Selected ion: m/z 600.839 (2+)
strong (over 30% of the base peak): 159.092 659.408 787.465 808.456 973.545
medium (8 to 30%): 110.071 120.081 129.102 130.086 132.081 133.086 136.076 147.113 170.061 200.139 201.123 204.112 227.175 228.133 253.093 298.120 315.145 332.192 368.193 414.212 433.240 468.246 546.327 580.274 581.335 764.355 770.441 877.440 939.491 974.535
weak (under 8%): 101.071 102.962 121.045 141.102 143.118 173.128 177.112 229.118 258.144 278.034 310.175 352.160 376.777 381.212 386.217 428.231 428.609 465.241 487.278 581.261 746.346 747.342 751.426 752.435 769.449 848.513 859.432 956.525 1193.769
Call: GGIWQLLTGQK (very strong, 99%)
Mods: none | Formula: C55H89N15O15 | Calculated monoisotopic mass: 1199.6663 Da | Matched intensity: 52% | Bond coverage: 7 of 10 | Protein: RPE-retinal G protein-coupled receptor (rgra, Q567Y2) | Location: 274-284 | Organism: Danio rerio | Residues whose order the peaks leave open: G1-I3, G9-Q10
Peak identities: 101.071 = immonium Q | 129.102 = y1-H2O | 130.086 = y1-NH3 | 147.113 = y1 | 159.092 = immonium W | 200.139 = a3 | 227.175 = int. LL | 228.133 = b3 | 258.144 = y2-NH3 | 315.145 = int. WQ | 332.192 = y3 | 386.217 = a4 | 414.212 = b4 | 428.231 = int. IWQ | 433.240 = y4 | 487.278 = y8++ | 546.327 = y5 | 659.408 = y6 | 769.449 = y7-H2O | 770.441 = y7-NH3 | 787.465 = y7 | 956.525 = y8-NH3 | 973.545 = y8

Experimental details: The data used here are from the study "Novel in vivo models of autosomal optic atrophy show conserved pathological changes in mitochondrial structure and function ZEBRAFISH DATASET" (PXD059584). In terms of species, the sample is from Danio rerio. Experimental condition: material: larval heads. Proteolytic enzyme: trypsin. The mass spectrometer was Q Exactive. The peak lists were processed by MaxQuant, which moves fragments of known charge to their 1+ m/z.